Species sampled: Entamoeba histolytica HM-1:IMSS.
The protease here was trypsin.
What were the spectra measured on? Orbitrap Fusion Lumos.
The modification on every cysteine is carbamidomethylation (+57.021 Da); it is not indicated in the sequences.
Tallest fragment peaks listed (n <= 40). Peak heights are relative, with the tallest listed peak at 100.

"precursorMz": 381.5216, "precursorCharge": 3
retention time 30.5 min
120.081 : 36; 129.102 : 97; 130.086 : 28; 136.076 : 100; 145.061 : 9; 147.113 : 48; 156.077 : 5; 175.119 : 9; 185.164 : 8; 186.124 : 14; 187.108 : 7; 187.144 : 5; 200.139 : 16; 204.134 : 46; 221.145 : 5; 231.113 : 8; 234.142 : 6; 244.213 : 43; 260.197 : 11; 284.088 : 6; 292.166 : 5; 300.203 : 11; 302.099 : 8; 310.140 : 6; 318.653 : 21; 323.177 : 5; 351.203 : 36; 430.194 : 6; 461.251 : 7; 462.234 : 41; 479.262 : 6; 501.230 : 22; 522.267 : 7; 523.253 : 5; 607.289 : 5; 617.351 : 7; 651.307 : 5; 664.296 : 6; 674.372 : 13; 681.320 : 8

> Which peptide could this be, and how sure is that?
AKEGDYQFGK
Reliability: 0.99

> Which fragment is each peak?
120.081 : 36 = imm(F); 129.102 : 97 = y1-H2O; 130.086 : 28 = y1-NH3; 136.076 : 100 = imm(Y); 145.061 : 9 = ?; 147.113 : 48 = y1; 156.077 : 5 = ?; 175.119 : 9 = ?; 185.164 : 8 = ?; 186.124 : 14 = y2-H2O; 187.108 : 7 = y2-NH3; 187.144 : 5 = ?; 200.139 : 16 = b2; 204.134 : 46 = y2; 221.145 : 5 = ?; 231.113 : 8 = ?; 234.142 : 6 = ?; 244.213 : 43 = ?; 260.197 : 11 = ?; 284.088 : 6 = EGD-H2O internal; 292.166 : 5 = ?; 300.203 : 11 = ?; 302.099 : 8 = EGD internal; 310.140 : 6 = ?; 318.653 : 21 = ?; 323.177 : 5 = ?; 351.203 : 36 = y3; 430.194 : 6 = KEGD internal; 461.251 : 7 = y4-H2O; 462.234 : 41 = y4-NH3; 479.262 : 6 = y4; 501.230 : 22 = b5; 522.267 : 7 = ?; 523.253 : 5 = ?; 607.289 : 5 = ?; 617.351 : 7 = ?; 651.307 : 5 = ?; 664.296 : 6 = b6; 674.372 : 13 = ?; 681.320 : 8 = ?

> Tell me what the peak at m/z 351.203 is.
The peak at m/z 351.203 belongs to y3, i.e. the last 3 residues (FGK), charge 1+.

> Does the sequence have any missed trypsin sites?
Missed sites: 1, after K2.

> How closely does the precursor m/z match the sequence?
theoretical_mz=381.5207; error=+2.3 ppm.

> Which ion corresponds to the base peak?
The peak at m/z 136.076 is assigned to imm(Y), which represents the immonium ion of tyrosine.